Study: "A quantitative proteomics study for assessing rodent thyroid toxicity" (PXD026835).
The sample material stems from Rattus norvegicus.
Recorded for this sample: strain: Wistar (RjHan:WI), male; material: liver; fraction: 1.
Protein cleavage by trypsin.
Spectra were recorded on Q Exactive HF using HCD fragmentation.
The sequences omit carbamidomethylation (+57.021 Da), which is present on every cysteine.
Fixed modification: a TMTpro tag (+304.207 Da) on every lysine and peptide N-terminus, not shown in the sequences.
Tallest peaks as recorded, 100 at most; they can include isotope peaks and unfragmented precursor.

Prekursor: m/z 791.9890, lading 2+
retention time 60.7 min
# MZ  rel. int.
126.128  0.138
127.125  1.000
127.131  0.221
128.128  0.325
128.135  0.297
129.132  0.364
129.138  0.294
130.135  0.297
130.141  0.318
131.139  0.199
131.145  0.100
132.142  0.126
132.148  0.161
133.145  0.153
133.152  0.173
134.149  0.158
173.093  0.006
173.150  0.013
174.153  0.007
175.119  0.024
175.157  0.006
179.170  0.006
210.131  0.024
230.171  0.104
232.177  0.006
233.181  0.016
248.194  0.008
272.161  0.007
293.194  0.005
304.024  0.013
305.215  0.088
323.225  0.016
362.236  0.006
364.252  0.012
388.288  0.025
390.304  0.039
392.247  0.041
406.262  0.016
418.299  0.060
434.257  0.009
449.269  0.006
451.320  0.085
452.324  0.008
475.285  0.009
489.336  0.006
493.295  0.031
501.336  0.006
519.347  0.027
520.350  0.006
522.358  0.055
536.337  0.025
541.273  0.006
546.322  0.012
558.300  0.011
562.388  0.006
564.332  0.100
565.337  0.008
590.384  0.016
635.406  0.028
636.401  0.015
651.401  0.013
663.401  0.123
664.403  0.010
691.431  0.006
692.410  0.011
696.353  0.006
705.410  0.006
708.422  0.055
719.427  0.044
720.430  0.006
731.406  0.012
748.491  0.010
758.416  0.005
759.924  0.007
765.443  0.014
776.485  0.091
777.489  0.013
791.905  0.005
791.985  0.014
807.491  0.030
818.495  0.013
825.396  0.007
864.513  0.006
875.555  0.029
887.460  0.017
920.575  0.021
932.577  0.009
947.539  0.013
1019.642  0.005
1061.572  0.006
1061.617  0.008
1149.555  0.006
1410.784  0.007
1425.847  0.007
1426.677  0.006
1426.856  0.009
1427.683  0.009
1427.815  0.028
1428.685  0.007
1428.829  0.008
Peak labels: y1 (451.32), y2 (522.36), y3 (651.40), y4 (708.42), y5 (807.49), y6 (920.58), y7 (1019.64), b1 (392.25), b2 (493.30), b3 (564.33), b4 (663.40), b5 (776.49), b6 (875.56), b7 (932.58), b8 (1061.62), b2-H2O (475.29), b3-H2O (546.32), a1 (364.25), a3 (536.34), a4 (635.41), a5 (748.49), prec 2+ (791.99), internal TA (173.09), internal TAV (272.16), cleaved tag (305.22), reporter ion (126.13), reporter ion (127.13), reporter ion (127.13), reporter ion (128.13), reporter ion (128.14), reporter ion (129.13), reporter ion (129.14), reporter ion (130.14), reporter ion (130.14), reporter ion (131.14), reporter ion (131.15), reporter ion (132.14), reporter ion (132.15), reporter ion (133.15), reporter ion (133.15), reporter ion (134.15), y1 13C (452.32), b3 13C (565.34), b4 13C (664.40), b5 13C (777.49)
Interpretation: STAVLVGEAK
Estimated confidence: 99%
Next best: none in contention
Formula: C58[13C]14H125N13[15N]4O21
Theoretical neutral mass: 1581.9587 Da
Matched intensity: 87%
Bonds covered: 9 of 9
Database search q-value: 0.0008
Species: Rattus norvegicus
Measured neutral mass: 1581.963 Da
Peptide ends: one end was not made by the enzyme